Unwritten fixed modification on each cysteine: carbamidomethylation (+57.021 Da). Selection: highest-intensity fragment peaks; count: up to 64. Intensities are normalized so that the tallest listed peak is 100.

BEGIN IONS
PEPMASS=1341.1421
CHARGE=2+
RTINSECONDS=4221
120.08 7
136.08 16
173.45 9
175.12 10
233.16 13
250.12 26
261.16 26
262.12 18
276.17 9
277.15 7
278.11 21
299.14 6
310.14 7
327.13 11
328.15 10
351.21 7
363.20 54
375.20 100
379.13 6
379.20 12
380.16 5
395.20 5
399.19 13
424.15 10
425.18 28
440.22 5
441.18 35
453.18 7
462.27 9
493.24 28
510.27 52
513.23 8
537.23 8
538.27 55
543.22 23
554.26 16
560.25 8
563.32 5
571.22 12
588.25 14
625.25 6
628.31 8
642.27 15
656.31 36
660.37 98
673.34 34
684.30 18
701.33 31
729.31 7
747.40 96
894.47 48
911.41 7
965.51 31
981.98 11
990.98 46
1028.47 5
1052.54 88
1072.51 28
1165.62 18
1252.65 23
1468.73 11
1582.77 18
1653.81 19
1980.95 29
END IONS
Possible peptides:
- LFNYYPTEANESSISAFSPTVSTR, very high
Modified residues: none; Elemental formula: C120H177N29O41; Monoisotopic mass: 2680.2657 Da; Precursor error: +1.5 ppm; Explained intensity: 84%; Bonds covered: 19 of 23; Protein's organism: Sulfurospirillum multivorans; Measured neutral mass: 2680.270 Da; Stretches of unproven order: L1-F2, P6-E8, E11-S12
Assigned peaks:
175.12	y1+
276.17	y2+
363.20	y3+
462.27	y4+
563.32	y5+
660.37	y6+
747.40	y7+
894.47	y8+
965.51	y9+
1052.54	y10+
1165.62	y11+
1252.65	y12+
1468.73	y14+
1582.77	y15+
1653.81	y16+
1980.95	y19+
990.98	y19++
1072.51	y20++
261.16	b2+
375.20	b3+
538.27	b4+
701.33	b5+
1028.47	b8+
981.98	y19-H2O++
684.30	b5-NH3+
233.16	a2+
510.27	a4+
673.34	a5+
250.12	internal NY-CO
262.12	internal FN
278.11	internal NY
299.14	internal YY-CO
310.14	internal PTE-H2O
327.13	internal YY
328.15	internal PTE
399.19	internal PTEA
425.18	internal FNY
441.18	internal NYY
513.23	internal PTEAN
588.25	internal FNYY
642.27	internal PTEANE
120.08	immonium F
136.08	immonium Y

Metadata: Species listed for the study: Sulfurospirillum multivorans and Sulfurospirillum cavolei NBRC 109482. Recorded for this sample: material: cells; extract: crude extract, short SDS gel cleanup. Digestion: trypsin. The measurements used Orbitrap Fusion as the mass spectrometer and HCD for fragmentation.